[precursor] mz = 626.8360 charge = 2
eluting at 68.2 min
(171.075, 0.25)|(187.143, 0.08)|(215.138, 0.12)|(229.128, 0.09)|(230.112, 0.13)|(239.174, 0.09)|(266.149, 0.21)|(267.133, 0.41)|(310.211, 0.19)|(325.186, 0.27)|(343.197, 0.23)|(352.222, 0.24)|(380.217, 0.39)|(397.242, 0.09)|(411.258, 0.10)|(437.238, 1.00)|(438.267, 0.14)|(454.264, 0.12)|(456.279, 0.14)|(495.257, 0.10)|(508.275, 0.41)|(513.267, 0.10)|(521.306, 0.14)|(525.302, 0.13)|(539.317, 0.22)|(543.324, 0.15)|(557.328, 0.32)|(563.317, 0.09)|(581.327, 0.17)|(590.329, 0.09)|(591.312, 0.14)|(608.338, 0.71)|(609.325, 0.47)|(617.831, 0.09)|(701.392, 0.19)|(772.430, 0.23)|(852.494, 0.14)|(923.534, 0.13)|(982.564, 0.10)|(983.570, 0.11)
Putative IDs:
1) NGGTAFLVQFAK | possible
Neutral mass: 1251.657 Da
Fragment matches:
(171.075, 0.25) "?"|(187.143, 0.08) "?"|(215.138, 0.12) "?"|(229.128, 0.09) "?"|(230.112, 0.13) "?"|(239.174, 0.09) "?"|(266.149, 0.21) "?"|(267.133, 0.41) "?"|(310.211, 0.19) "?"|(325.186, 0.27) "?"|(343.197, 0.23) "?"|(352.222, 0.24) "?"|(380.217, 0.39) "?"|(397.242, 0.09) "?"|(411.258, 0.10) "?"|(437.238, 1.00) "?"|(438.267, 0.14) "?"|(454.264, 0.12) "?"|(456.279, 0.14) "?"|(495.257, 0.10) "?"|(508.275, 0.41) "?"|(513.267, 0.10) "?"|(521.306, 0.14) "?"|(525.302, 0.13) "?"|(539.317, 0.22) "?"|(543.324, 0.15) "?"|(557.328, 0.32) "?"|(563.317, 0.09) "?"|(581.327, 0.17) "?"|(590.329, 0.09) "?"|(591.312, 0.14) "?"|(608.338, 0.71) "?"|(609.325, 0.47) "?"|(617.831, 0.09) "prec-H2O++"|(701.392, 0.19) "?"|(772.430, 0.23) "?"|(852.494, 0.14) "y7+"|(923.534, 0.13) "y8+"|(982.564, 0.10) "?"|(983.570, 0.11) "?"

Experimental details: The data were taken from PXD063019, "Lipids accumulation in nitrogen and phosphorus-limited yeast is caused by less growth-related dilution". Species listed for the study: Yarrowia lipolytica and Rhodotorula toruloides. Experimental condition: strain: IFO0880; material: cells; method: label-free data-dependent acquisition, Orbitrap Fusion Lumos. Digestion of the proteins employed trypsin. Fragmentation was done with HCD.